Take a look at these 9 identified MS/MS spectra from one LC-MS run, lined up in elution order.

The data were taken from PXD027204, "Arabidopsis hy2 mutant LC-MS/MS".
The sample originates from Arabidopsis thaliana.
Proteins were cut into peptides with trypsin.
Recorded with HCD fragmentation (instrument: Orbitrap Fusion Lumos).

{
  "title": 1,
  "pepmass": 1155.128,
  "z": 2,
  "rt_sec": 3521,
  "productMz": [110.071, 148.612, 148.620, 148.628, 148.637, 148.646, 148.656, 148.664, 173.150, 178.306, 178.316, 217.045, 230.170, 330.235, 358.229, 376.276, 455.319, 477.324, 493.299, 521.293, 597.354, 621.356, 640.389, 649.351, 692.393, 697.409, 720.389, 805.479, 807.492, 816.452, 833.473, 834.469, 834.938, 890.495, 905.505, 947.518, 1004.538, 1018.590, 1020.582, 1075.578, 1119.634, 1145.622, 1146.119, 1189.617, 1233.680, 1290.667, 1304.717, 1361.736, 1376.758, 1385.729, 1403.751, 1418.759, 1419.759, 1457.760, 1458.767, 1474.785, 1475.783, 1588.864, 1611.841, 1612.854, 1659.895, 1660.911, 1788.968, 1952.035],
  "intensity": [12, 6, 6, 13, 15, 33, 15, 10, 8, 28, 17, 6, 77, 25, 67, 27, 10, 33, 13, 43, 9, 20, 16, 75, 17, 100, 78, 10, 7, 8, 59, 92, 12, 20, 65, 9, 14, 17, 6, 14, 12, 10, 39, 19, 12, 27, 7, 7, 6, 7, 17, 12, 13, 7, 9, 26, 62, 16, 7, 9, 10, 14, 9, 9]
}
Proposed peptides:
1) (+229.16)-QYQALGGGANTIAHGYTK(+229.16) at M+1 (0.99)
Marked peaks: 110.07 imm(H) | 230.17 cleaved tag | 330.24 a1 | 358.23 b1 | 376.28 y1 | 477.32 y2 | 493.30 a2 | 521.29 b2 | 621.36 a3 | 640.39 y3 | 649.35 b3 | 692.39 a4 | 697.41 y4 | 720.39 b4 | 805.48 a5 | 816.45 b5-NH3 | 833.47 b5 | 834.47 y5 | 834.94 b15^2 | 890.50 b6 | 905.51 y6 | 947.52 b7 | 1004.54 b8 | 1018.59 y7 | 1075.58 b9 | 1119.63 y8 | 1145.62 parent-H2O^2 | 1146.12 parent-NH3^2 | 1189.62 b10 | 1233.68 y9 | 1290.67 b11 | 1304.72 y10 | 1361.74 y11 | 1385.73 b12-H2O | 1403.75 b12 | 1418.76 y12 | 1419.76 y12 13C | 1457.76 b13-NH3 | 1458.77 y13-NH3 | 1474.79 b13 | 1475.78 y13 | 1588.86 y14 | 1611.84 b14 | 1612.85 b14 13C | 1659.90 y15 | 1660.91 y15 13C

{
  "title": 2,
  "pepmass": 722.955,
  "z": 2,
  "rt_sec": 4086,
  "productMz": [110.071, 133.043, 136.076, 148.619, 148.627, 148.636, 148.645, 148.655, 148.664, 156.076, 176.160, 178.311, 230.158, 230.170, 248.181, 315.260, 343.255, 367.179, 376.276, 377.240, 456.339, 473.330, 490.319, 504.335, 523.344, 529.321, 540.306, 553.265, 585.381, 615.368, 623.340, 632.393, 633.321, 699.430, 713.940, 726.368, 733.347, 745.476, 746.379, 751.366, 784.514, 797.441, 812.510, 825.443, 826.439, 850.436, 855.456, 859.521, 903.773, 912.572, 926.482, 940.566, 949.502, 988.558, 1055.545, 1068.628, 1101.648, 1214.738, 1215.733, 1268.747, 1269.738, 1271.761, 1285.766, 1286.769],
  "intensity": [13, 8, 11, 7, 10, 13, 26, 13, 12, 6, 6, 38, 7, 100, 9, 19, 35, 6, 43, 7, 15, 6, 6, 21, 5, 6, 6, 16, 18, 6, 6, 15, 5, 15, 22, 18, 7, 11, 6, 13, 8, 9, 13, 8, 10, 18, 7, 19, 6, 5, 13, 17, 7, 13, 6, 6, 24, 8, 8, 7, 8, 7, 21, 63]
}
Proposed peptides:
1) (+229.16)-ILENLQQK(+229.16) at M+1 (0.99)
Marked peaks: 230.17 cleaved tag | 315.26 a1 | 343.26 b1 | 376.28 y1 | 456.34 b2 | 504.34 y2 | 585.38 b3 | 615.37 y3-NH3 | 632.39 y3 | 699.43 b4 | 713.94 parent-NH3^2 | 745.48 y4 | 784.51 a5 | 812.51 b5 | 859.52 y5 | 912.57 a6 | 940.57 b6 | 988.56 y6 | 1068.63 b7 | 1101.65 y7

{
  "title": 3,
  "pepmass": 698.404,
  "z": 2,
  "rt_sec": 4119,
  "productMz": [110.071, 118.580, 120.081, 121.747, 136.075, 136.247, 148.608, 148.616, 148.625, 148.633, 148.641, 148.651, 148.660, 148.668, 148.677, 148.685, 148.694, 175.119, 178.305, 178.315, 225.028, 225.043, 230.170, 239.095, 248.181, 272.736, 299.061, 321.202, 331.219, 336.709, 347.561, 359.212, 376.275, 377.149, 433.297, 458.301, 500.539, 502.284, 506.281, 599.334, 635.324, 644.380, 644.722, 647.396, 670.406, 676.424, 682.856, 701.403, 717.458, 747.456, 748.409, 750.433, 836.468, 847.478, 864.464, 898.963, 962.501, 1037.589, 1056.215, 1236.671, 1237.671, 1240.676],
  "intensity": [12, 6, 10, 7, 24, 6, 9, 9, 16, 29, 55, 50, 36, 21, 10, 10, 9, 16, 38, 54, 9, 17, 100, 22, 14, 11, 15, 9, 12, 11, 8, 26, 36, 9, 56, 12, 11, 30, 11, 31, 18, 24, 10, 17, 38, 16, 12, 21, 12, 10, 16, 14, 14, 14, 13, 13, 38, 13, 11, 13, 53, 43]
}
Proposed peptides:
1) (+229.16)-EFELVDGK(+229.16) at M+1 (0.99)
Marked peaks: 120.08 imm(F) | 230.17 cleaved tag | 331.22 a1 | 359.21 b1 | 376.28 y1 | 433.30 y2 | 506.28 b2 | 635.32 b3 | 647.40 y4 | 748.41 b4 | 847.48 b5 | 962.50 b6

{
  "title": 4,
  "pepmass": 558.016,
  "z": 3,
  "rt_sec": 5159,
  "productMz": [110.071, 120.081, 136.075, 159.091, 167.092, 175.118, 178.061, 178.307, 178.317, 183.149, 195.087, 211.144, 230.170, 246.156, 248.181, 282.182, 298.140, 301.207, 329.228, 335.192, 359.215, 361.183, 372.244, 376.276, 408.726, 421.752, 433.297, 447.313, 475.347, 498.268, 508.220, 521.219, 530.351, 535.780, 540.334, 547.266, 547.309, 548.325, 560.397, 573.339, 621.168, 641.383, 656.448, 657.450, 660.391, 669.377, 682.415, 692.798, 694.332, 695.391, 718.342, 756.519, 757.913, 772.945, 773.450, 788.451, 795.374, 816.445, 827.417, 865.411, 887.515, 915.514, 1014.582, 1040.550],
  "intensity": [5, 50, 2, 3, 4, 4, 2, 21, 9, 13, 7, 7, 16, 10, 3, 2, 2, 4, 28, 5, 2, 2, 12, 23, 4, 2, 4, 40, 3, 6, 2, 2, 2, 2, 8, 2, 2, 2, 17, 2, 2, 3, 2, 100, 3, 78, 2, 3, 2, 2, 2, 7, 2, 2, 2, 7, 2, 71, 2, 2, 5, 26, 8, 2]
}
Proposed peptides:
1) (+229.16)-AAPAEFVVPLAK(+229.16) at M+1 (0.99)
Marked peaks: 120.08 imm(F) | 183.15 internal-PL-CO | 211.14 internal-PL | 230.17 cleaved tag | 282.18 internal-PLA | 298.14 internal-PAE | 301.21 b1 | 329.23 y4^2 | 372.24 b2 | 376.28 y1 | 447.31 y2 | 540.33 b4 | 560.40 y3 | 641.38 a5 | 657.45 y4 | 669.38 b5 | 756.52 y5 | 788.45 a6 | 816.45 b6 | 887.52 a7 | 915.51 b7 | 1014.58 b8

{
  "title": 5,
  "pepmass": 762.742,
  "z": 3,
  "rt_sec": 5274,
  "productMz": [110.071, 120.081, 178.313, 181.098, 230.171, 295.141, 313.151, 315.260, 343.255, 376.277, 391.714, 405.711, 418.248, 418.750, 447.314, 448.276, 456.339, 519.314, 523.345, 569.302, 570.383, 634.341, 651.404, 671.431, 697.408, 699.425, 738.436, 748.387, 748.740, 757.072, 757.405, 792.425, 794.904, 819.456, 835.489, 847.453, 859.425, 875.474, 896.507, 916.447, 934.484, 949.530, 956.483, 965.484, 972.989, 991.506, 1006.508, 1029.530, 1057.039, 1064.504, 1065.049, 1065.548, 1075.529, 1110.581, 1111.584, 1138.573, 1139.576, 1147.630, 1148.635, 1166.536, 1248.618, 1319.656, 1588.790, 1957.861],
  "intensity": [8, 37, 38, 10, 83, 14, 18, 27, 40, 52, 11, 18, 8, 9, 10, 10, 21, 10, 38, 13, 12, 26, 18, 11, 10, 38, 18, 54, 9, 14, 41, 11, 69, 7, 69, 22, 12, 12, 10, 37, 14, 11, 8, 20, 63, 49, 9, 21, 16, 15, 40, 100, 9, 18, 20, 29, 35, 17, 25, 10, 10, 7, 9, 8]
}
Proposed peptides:
1) (+229.16)-FAADNVSGFPTNPSQFK(+229.16) at M+1 (0.99)
Marked peaks: 120.08 imm(F) | 230.17 cleaved tag | 295.14 internal-PTN-H2O | 313.15 internal-PTN | 376.28 y1 | 418.25 y5^2 | 418.75 y5^2 13C | 448.28 b2 | 519.31 b3 | 523.35 y2 | 634.34 b4 | 651.40 y3 | 738.44 y4 | 748.39 b5 | 819.46 a6 | 835.49 y5 | 847.45 b6 | 934.48 b7 | 949.53 y6 | 991.51 b8 | 1110.58 a9 | 1111.58 a9 13C | 1138.57 b9 | 1139.58 b9 13C | 1147.63 y8 | 1148.64 y8 13C | 1319.66 b11-NH3

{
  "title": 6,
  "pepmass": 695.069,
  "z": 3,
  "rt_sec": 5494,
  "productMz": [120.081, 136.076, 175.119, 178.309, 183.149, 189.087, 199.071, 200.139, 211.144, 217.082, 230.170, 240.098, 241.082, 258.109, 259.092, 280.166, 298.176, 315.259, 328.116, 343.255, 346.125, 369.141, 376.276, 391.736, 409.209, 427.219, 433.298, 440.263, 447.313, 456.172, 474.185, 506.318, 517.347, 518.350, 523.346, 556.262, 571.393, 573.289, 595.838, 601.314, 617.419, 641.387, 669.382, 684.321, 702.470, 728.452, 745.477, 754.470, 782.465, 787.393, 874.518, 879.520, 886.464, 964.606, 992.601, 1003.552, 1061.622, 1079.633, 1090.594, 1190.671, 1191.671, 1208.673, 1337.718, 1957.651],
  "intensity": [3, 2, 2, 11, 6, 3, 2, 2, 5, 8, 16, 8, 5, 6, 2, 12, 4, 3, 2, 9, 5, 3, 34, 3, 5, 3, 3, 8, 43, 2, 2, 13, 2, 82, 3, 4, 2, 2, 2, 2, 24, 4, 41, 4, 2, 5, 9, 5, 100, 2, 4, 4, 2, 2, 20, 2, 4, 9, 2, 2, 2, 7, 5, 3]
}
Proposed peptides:
1) (+229.16)-IYYLPLSEEQVAAK(+229.16) at M+1 (0.99)
Marked peaks: 136.08 imm(Y) | 183.15 internal-LP-CO | 189.09 internal-SE-CO | 199.07 internal-SE-H2O | 211.14 internal-LP | 217.08 internal-SE | 230.17 cleaved tag | 240.10 internal-EQ-H2O | 241.08 internal-EE-H2O | 258.11 internal-EQ | 259.09 internal-EE | 280.17 internal-PLS-H2O | 298.18 internal-PLS | 315.26 a1 | 328.12 internal-SEE-H2O | 343.26 b1 | 346.13 internal-SEE | 376.28 y1 | 427.22 internal-PLSE | 447.31 y2 | 474.19 internal-SEEQ | 506.32 b2 | 518.35 y3 | 556.26 internal-PLSEE | 617.42 y4 | 641.39 a3 | 669.38 b3 | 684.32 internal-PLSEEQ | 728.45 y5-NH3 | 745.48 y5 | 754.47 a4 | 782.47 b4 | 874.52 y6 | 879.52 b5 | 964.61 a6 | 992.60 b6 | 1061.62 b7-H2O | 1079.63 b7 | 1090.59 y8 | 1190.67 b8-H2O | 1191.67 b8-H2O 13C | 1208.67 b8 | 1337.72 b9

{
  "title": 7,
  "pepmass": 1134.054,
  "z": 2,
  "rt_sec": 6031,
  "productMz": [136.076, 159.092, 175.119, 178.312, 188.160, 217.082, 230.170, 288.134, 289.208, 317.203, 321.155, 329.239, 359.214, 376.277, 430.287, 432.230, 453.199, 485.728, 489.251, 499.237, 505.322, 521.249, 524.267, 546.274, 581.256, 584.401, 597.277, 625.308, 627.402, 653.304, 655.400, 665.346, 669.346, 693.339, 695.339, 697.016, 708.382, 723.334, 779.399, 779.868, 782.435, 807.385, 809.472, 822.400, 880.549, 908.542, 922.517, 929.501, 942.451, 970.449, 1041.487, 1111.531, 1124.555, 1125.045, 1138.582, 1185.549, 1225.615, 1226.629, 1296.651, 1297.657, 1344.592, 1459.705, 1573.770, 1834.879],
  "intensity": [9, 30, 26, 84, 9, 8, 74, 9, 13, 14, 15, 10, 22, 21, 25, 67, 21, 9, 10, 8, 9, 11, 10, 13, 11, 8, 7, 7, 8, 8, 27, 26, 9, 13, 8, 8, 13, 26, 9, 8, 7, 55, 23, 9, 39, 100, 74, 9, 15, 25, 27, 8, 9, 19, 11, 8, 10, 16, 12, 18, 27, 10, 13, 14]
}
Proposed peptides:
1) (+229.16)-SDGGFNYASTDLTALWYR at M+1 (0.99)
Marked peaks: 136.08 imm(Y) | 159.09 imm(W) | 175.12 y1 | 217.08 internal-TD | 230.17 cleaved tag | 289.21 a1 | 317.20 b1 | 321.16 y2-NH3 | 432.23 b2 | 489.25 b3 | 524.27 y3 | 546.27 b4 | 665.35 a5 | 693.34 b5 | 708.38 y5 | 807.39 b6 | 922.52 y7 | 942.45 a7 | 970.45 b7 | 1041.49 b8 | 1124.56 parent-H2O^2 | 1125.05 parent-NH3^2 | 1138.58 y9 | 1225.62 y10 | 1296.65 y11 | 1297.66 y11 13C | 1344.59 b11 | 1573.77 y13 | 1834.88 y16

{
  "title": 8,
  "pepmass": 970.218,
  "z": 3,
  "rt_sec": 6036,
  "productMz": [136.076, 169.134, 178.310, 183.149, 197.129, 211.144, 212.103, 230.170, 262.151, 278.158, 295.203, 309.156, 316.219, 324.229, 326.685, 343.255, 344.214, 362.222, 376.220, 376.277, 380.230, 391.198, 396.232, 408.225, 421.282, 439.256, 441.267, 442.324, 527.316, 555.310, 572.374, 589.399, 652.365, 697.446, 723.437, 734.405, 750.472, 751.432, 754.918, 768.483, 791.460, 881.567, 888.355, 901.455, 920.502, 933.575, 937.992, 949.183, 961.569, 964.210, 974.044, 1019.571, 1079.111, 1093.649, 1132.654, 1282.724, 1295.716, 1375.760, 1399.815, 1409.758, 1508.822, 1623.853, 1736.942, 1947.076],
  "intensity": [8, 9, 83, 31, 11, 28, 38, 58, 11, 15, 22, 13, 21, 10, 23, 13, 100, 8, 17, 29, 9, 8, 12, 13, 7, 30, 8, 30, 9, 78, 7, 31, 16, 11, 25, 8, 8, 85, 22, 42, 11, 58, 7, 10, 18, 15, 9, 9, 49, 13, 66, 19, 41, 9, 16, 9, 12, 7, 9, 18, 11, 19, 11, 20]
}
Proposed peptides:
1) (+229.16)-NPNPVPIPLIDVNYLVESDGRK(+229.16) at M+1 (0.99)
Marked peaks: 136.08 imm(Y) | 169.13 internal-PV-CO | 183.15 internal-PI-CO | 197.13 internal-PV | 211.14 internal-PI | 212.10 internal-PN | 230.17 cleaved tag | 295.20 y3^2 | 309.16 internal-PNP | 316.22 a1 | 324.23 internal-IPL | 344.21 b1 | 376.28 y1 | 391.20 internal-NYL | 396.23 y5^2 | 408.23 internal-PNPV | 421.28 internal-PIPL | 439.26 internal-PLID | 441.27 b2 | 527.32 a3 | 555.31 b3 | 572.37 y3-NH3 | 589.40 y3 | 652.37 b4 | 723.44 a5 | 734.41 b5-NH3 | 751.43 b5 | 754.92 y11^2 | 791.46 y5 | 920.50 y6 | 933.58 a7 | 961.57 b7 | 964.21 parent-NH3^3 | 974.04 y15^2 | 1019.57 y7 | 1079.11 y17^2 | 1132.65 y8 | 1282.72 y21^2 | 1295.72 y9 | 1399.82 b11 | 1409.76 y10 | 1508.82 y11 | 1623.85 y12 | 1736.94 y13 | 1947.08 y15

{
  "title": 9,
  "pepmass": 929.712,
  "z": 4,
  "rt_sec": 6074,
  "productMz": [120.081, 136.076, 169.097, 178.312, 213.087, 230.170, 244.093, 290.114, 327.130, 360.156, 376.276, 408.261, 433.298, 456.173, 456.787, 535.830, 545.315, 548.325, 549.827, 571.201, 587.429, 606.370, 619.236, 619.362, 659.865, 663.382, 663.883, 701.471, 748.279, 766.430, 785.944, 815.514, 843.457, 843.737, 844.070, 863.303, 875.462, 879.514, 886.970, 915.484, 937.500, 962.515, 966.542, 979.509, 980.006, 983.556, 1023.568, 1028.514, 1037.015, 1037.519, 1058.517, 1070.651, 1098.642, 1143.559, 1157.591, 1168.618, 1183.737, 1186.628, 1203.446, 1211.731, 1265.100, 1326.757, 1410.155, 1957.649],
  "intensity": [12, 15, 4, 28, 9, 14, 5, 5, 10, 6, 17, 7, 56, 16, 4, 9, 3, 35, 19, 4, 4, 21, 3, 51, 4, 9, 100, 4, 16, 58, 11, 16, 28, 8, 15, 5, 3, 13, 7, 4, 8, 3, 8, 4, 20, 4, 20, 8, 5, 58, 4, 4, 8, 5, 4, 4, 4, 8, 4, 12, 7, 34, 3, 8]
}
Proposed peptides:
1) (+229.16)-K(+229.16)NNPWLDPFDSGEDPDNEYGSLFADGK(+229.16) at M+1 (0.99)
Marked peaks: 120.08 imm(F) | 136.08 imm(Y) | 213.09 internal-DP | 230.17 cleaved tag | 244.09 internal-NE | 327.13 internal-PDN | 360.16 internal-DPF | 376.28 y1 | 408.26 b3^2 | 433.30 y2 | 456.17 internal-PDNE | 456.79 b4^2 | 548.33 y3 | 549.83 b5^2 | 587.43 b1 | 606.37 b6^2 | 619.24 internal-PDNEY | 619.36 y4 | 663.88 b7^2 | 701.47 b2 | 766.43 y5 | 785.94 b9^2 | 815.51 b3 | 843.46 b10^2 | 879.51 y6 | 886.97 b11^2 | 915.48 b12^2 | 966.54 y7 | 980.01 b13^2 | 1023.57 y8 | 1028.51 b14-H2O^2 | 1037.52 b14^2 | 1070.65 a5 | 1098.64 b5 | 1143.56 b16^2 | 1168.62 y9-H2O | 1183.74 a6 | 1186.63 y9 | 1211.73 b6 | 1265.10 b18^2 | 1326.76 b7 | 1410.16 b21-NH3^2